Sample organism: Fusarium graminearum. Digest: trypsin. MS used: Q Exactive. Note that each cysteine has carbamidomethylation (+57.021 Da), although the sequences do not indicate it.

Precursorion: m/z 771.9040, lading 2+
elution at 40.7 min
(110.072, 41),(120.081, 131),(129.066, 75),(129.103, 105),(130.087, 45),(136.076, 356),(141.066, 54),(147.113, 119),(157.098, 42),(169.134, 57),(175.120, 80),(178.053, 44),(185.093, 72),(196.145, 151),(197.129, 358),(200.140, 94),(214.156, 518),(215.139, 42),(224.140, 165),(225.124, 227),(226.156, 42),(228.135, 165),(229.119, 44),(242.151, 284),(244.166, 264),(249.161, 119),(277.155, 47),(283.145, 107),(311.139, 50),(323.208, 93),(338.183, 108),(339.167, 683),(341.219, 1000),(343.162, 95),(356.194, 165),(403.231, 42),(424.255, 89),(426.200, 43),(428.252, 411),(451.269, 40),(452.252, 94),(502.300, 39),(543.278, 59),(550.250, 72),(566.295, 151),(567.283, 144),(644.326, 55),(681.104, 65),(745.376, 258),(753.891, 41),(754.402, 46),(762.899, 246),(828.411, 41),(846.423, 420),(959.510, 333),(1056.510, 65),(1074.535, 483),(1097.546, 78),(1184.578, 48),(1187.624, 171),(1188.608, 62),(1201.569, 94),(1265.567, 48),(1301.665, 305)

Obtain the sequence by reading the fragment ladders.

The neutral mass is 1541.793 Da for the 2+ precursor at m/z 771.9040.

y series, C-terminal end first, starting from the mass of water plus a proton (19.018):
y1 147.113: +128.095 = K
y2 244.166: +97.053 = P
y3 341.219: +97.053 = P
y4 428.252: +87.033 = S
y5 543.278: +115.026 = D
y6 644.326: +101.048 = T
y7 745.376: +101.050 = T
y8 846.423: +101.047 = T
y9 959.510: +113.087 = L/I
y10 1074.535: +115.025 = D
y11 1187.624: +113.089 = L/I
y12 1301.665: +114.041 = N
Mass difference, last y ion to MH+: 241.14 = a gap that could be L/I + Q

From a start of one proton (1.007), the b ions read from the N-terminal end:
b2 242.151: +241.144 = a gap that could be L/I + Q
b3 356.194: +114.043 = N

From these steps alone: [gap 241.144]NLDLTTTDSPPK. L = Leu or Ile.

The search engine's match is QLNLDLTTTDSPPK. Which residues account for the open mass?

Gap 241.144 -> QL (241.143)
The whole peptide comes to 1541.794 Da, against 1541.793 measured.

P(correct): 99%
Fragment annotation:
129.103 y1-H2O
130.087 y1-NH3
147.113 y1
157.098 int SP-CO
185.093 int SP
197.129 int LT-H2O
200.140 int LN-CO
214.156 a2
215.139 int LT
224.140 b2-H2O
225.124 b2-NH3
226.156 y2-H2O
228.135 int LN
229.119 int LD
242.151 b2
244.166 y2
323.208 y3-H2O
338.183 b3-H2O
339.167 b3-NH3
341.219 y3
343.162 int NLD
356.194 b3
428.252 y4
451.269 b4-H2O
452.252 b4-NH3
543.278 y5
566.295 b5-H2O
567.283 b5-NH3
644.326 y6
745.376 y7
762.899 parent-H2O^2+
828.411 y8-H2O
846.423 y8
959.510 y9
1074.535 y10
1097.546 b10-H2O
1184.578 b11-H2O
1187.624 y11
1301.665 y12